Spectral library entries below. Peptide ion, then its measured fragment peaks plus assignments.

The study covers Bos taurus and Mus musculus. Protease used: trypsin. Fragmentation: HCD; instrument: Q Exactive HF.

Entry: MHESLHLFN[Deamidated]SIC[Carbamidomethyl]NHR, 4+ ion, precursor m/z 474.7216
133.043	169	immonium C(cam)
134.993	99	?
136.076	342	?
147.113	111	?
153.004	84	?
159.113	669	?
166.062	139	?
166.086	240	?
173.128	173	SL-CO internal
175.119	538	y1
187.108	350	?
196.092	97	y4 3+
196.588	91	?
201.124	99	SL internal
214.118	94	?
214.293	103	?
223.155	137	LH-CO internal
233.165	110	LF-CO internal
235.108	340	FN[Deamidated]-CO internal
241.112	107	a2
251.150	181	LH internal
252.081	171	?
260.196	90	?
261.158	89	LF internal
263.103	186	FN[Deamidated] internal
267.110	101	HE internal
269.107	556	b2
288.203	91	?
288.649	87	?
293.170	128	?
293.630	124	y4 2+
302.646	321	?
312.178	364	y2
338.182	84	SLH internal
342.129	77	?
354.176	97	?
359.188	84	?
368.166	301	b6 2+
393.689	103	y6 2+
398.149	127	b3
409.195	81	y3-NH3
424.707	142	b7 2+
426.221	429	y3
436.195	150	?
449.215	157	?
451.201	160	y7 2+
467.229	251	HESL internal
524.740	146	y8 2+
549.282	329	?
569.225	189	y4-NH3
576.288	99	?
580.242	109	?
585.336	369	?
586.251	999	y4
598.263	149	b5
604.283	187	?
664.308	461	?
686.379	120	?
699.338	213	y5
735.314	126	?
763.376	741	?
786.365	237	y6
901.395	353	y7
1048.469	194	y8
Estimated confidence: 99%

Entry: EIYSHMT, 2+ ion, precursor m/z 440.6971
69.070	25	?
70.066	78	?
72.081	65	?
74.061	51	immonium T
84.045	119	immonium E-H2O
84.081	32	?
86.097	495	immonium L/I
101.071	24	?
102.055	120	a1
104.053	84	immonium M
110.071	330	immonium H
119.049	29	?
120.066	86	y1
120.081	229	?
129.066	306	?
129.102	53	?
136.064	27	?
136.076	999	immonium Y
136.088	31	?
138.066	35	?
147.113	43	?
159.113	78	?
167.052	33	?
169.134	35	?
170.118	49	?
175.119	66	?
177.103	62	?
187.107	27	?
193.108	57	?
195.089	32	?
197.107	34	?
197.128	936	?
208.072	44	?
214.566	60	?
215.139	535	a2
225.098	453	SH internal
225.123	56	b2-H2O
233.096	25	y2-H2O
233.165	28	?
235.107	58	?
241.111	31	HM-CO internal
243.134	36	b2
251.106	51	y2
251.151	29	?
262.150	33	?
269.107	153	HM internal
287.117	24	?
304.160	33	?
319.174	30	?
319.633	31	y5 2+
326.161	29	?
352.141	54	?
356.139	195	SHM internal
370.152	232	y3-H2O
388.162	535	y3
443.202	36	?
457.186	53	y4-H2O
475.197	214	y4
480.193	32	?
491.204	42	?
519.199	63	YSHM internal
584.282	28	?
620.245	28	y5-H2O
638.256	69	y5
Estimated confidence: 95%

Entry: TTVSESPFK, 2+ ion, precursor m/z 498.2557
70.066	127	immonium P
72.081	135	immonium V
74.061	73	a1
84.045	27	immonium E-H2O
84.081	101	immonium K-NH3
86.097	374	?
87.056	40	?
91.055	31	?
102.055	28	immonium E
110.071	86	?
119.050	43	?
120.081	185	immonium F
129.102	166	y1-H2O
130.086	260	y1-NH3
133.042	32	?
136.076	999	?
137.026	27	?
147.113	158	y1
157.097	89	?
158.092	32	?
159.076	38	?
169.098	30	?
173.128	72	?
175.107	129	a2
175.120	111	?
177.103	158	?
178.086	64	?
183.114	32	?
185.092	117	b2-H2O
187.108	241	?
199.180	35	?
201.123	192	?
202.082	106	?
203.103	115	b2
205.097	36	?
207.112	39	?
212.139	30	?
215.103	76	?
218.150	34	?
223.107	90	?
235.109	33	?
240.134	36	?
245.127	34	?
249.160	71	?
251.103	60	?
271.104	38	?
294.184	49	y2
301.798	42	?
308.171	57	?
322.187	31	?
333.123	27	?
342.140	32	?
391.234	172	y3
436.227	76	?
466.240	52	?
478.267	69	y4
607.303	29	y5
614.325	72	?
615.329	113	?
622.328	39	?
645.324	32	?
664.337	39	?
694.336	94	y6
793.404	97	y7
Estimated confidence: 99%